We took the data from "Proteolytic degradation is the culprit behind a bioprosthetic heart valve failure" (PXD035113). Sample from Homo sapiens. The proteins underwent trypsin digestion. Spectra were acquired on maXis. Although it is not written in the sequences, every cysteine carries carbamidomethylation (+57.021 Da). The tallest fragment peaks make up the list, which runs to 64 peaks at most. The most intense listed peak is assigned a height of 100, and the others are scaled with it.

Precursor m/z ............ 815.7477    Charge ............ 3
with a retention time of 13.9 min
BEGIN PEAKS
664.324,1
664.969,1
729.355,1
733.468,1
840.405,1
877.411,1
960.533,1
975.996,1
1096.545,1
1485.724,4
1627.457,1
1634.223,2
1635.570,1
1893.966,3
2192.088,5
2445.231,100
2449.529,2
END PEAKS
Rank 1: GPVGPSGPPGKDGTSGHP(+15.99)GPIGPPGPR - 0.15; or GPVGPSGPPGKDGTSGHPGPIGPP(+15.99)GPR - 0.15
Positional isomers that this scan does not fully resolve.
Precursor neutral mass: 2444.221 Da
Peak assignments, taking the likeliest candidate: p at 2445.231; y24 at 2192.088; b17 at 1485.724; y20 at 1893.966; y10 at 960.533; y24++ at 1096.545; y21++ at 975.996